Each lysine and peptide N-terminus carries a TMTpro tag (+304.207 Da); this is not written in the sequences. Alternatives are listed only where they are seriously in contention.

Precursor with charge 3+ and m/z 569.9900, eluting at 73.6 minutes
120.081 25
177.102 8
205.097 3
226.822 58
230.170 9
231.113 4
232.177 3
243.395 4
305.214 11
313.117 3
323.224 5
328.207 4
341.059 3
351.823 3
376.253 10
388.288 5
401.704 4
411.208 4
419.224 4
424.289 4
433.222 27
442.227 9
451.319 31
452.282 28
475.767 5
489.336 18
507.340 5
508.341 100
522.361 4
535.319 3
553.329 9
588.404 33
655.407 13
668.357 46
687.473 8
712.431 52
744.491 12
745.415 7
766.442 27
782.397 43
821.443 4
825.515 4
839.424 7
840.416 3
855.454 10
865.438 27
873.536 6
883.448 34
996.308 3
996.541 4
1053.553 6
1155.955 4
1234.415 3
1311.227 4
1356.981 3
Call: FTDNTLGFGK
Estimated probability: 99%
Close rivals: none found
Modifications: only the fixed ones; Mass error: -0.4 ppm; Matched intensity: 60%; Precursor neutral mass: 1706.948 Da; Residues whose order the peaks leave open: none
Assigned peaks:
F immonium	120.081
int GF-28	177.102
int GF	205.097
cleaved tag	305.214
y3^2	328.207
a1	424.289
y1	451.319
b1	452.282
y2	508.341
b2-18	535.319
b2	553.329
y3	655.407
b3	668.357
y4	712.431
b4	782.397
y5	825.515
a5	855.454
b5-18	865.438
b5	883.448
b6	996.541
b7	1053.553

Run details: Enzyme: trypsin. Instrument of acquisition: Orbitrap Fusion Lumos.